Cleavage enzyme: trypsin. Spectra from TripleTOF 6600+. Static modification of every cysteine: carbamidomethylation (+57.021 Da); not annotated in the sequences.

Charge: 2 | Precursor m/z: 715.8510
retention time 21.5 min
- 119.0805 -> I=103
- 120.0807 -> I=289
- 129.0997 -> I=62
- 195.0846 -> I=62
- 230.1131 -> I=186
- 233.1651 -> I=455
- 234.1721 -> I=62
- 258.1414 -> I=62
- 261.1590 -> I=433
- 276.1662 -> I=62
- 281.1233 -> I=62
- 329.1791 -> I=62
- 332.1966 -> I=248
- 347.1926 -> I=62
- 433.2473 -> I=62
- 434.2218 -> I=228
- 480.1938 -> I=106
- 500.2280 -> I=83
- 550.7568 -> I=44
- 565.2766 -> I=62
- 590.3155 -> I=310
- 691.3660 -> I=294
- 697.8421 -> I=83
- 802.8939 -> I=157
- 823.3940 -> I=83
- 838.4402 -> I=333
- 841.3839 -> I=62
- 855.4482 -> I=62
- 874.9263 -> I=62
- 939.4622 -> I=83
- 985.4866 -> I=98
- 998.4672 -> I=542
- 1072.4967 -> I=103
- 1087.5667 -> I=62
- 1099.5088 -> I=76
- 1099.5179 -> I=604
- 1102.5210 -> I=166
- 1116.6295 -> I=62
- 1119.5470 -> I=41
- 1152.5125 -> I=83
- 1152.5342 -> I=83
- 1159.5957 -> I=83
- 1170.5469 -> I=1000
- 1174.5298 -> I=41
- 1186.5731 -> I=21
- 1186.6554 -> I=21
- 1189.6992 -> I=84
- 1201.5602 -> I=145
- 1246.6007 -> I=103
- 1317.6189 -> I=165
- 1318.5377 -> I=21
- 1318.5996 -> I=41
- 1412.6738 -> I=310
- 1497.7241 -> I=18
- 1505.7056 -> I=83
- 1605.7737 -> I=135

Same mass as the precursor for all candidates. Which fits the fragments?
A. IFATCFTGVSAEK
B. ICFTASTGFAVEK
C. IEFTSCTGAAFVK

Answer: A
Count of matched b and y ions: 13 for A, 2 for B and 1 for C.

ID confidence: 99%
Identified fragments:
y11 1170.5469
y9 998.4672
a2 233.1651
b2 261.1590
y8 838.4402
y6 590.3155
y7 691.3660
imm F 120.0807
b3 332.1966
y4 434.2218
y12 1317.6189
internal FATC 480.1938
b7-18 823.3940
y11-18 1152.5342
y10 1099.5088
y2-18 258.1414
y3-18 329.1791
y3 347.1926
b4 433.2473
b7 841.3839